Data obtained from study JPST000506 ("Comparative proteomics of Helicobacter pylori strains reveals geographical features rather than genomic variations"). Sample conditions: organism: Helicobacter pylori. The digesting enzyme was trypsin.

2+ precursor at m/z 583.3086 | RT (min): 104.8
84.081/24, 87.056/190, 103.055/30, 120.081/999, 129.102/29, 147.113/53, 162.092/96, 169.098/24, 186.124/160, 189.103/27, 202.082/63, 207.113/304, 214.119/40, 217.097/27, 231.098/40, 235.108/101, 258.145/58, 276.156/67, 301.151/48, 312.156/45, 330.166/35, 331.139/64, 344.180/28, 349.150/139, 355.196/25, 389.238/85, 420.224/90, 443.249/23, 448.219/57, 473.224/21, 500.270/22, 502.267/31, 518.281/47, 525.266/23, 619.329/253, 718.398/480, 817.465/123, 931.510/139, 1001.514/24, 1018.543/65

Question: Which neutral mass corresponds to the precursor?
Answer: The expression (m/z − 1.00728) × 2 evaluates to 1164.603 Da.

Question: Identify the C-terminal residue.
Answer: Lysine, symbol K.

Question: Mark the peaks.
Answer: 147.113: y1 +K, 276.156: y2 +E, 389.238: y3 +I, 518.281: y4 +E, 619.329: y5 +T, 718.398: y6 +V, 817.465: y7 +V, 931.510: y8 +N, 1018.543: y9 +S, 235.108: b2 +FS, 349.150: b3 +N, 448.219: b4 +V, 129.102: y1-H2O, 258.145: y2-H2O, 500.270: y4-H2O, 217.097: b2-H2O, 331.139: b3-H2O, 207.113: a2, 420.224: a4, 186.124: internal NV-CO, 202.082: internal SN, 214.119: internal NV, 231.098: internal TE, 301.151: internal SNV, 312.156: internal VTE-H2O, 330.166: internal VTE, 344.180: internal TEI, 443.249: internal VTEI, 473.224: internal TEIE, 84.081: imm K-NH3, 87.056: imm N, 120.081: imm F

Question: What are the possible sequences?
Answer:
1. FSNVVTEIEK - 0.99

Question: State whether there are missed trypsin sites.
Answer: The peptide contains none.